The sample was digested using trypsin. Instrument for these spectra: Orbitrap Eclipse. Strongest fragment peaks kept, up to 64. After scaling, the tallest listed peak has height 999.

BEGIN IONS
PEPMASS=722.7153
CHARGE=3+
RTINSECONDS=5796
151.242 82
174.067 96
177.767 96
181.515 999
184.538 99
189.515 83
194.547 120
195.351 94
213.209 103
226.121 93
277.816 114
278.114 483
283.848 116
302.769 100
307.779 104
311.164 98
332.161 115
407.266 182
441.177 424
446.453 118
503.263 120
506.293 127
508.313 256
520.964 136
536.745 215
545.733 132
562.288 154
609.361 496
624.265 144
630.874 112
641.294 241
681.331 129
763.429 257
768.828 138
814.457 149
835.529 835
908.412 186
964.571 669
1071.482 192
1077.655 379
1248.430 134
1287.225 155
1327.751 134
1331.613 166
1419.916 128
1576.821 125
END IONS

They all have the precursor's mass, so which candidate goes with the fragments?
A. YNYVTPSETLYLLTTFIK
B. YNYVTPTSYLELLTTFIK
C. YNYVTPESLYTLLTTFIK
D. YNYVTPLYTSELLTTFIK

B
Matched b and y ions: 9 for A, 12 for B, 9 for C and 10 for D.

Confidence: 99%
Annotation:
y7	835.529
y8	964.571
y5	609.361
b2	278.114
b3	441.177
y9	1077.655
y13^2	763.429
y4	508.313
b5	641.294
b9-18	1071.482
b8-18	908.412
y3	407.266
b11	1331.613
int. PTSYL	562.288
b5-17	624.265
y11	1327.751